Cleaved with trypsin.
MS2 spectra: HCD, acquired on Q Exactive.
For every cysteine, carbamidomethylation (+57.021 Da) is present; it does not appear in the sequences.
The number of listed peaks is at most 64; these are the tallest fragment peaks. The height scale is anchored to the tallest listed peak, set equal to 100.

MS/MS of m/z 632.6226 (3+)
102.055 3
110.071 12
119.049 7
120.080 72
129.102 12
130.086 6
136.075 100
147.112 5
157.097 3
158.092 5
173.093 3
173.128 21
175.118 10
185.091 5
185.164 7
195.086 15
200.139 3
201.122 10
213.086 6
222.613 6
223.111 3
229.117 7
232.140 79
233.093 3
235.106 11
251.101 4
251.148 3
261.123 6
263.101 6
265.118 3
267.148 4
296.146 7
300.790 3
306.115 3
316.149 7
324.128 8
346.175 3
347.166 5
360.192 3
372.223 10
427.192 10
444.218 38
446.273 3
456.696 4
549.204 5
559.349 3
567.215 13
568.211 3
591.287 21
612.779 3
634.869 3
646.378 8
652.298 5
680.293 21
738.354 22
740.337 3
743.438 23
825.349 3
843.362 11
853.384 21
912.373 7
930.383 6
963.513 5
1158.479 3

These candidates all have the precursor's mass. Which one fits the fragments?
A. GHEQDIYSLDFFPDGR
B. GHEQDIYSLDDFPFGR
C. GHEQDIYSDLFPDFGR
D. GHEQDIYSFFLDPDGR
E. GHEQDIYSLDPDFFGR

Selected: A, GHEQDIYSLDFFPDGR. Series b and y, matched ions: 16 for A, 11 for B, 11 for C, 12 for D and 11 for E.

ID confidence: 0.99
Peak annotations: 136.075 -> imm Y | 232.140 -> y(2) | 120.080 -> imm F | 444.218 -> y(4) | 738.354 -> y(6) | 173.128 -> int. SL-28 | 853.384 -> y(7) | 591.287 -> y(5) | 680.293 -> b(6) | 195.086 -> b(2) | 567.215 -> b(5) | 110.071 -> imm H | 843.362 -> b(7) | 235.106 -> int. DF-28 | 201.122 -> int. SL | 427.192 -> y(7)^2 | 175.118 -> y(1) | 324.128 -> b(3) | 316.149 -> int. SLD | 296.146 -> y(5)^2 | 229.117 -> int. DI | 912.373 -> b(8)-18 | 930.383 -> b(8) | 213.086 -> int. PD | 263.101 -> int. DF | 222.613 -> y(4)^2 | 652.298 -> a(6) | 185.091 -> int. PD-28 | 158.092 -> y(1)-17 | 549.204 -> b(5)-18 | 347.166 -> y(3) | 251.101 -> int. YS | 456.696 -> b(8)-18^2 | 102.055 -> imm E | 306.115 -> b(3)-18 | 233.093 -> int. YS-18 | 825.349 -> b(7)-18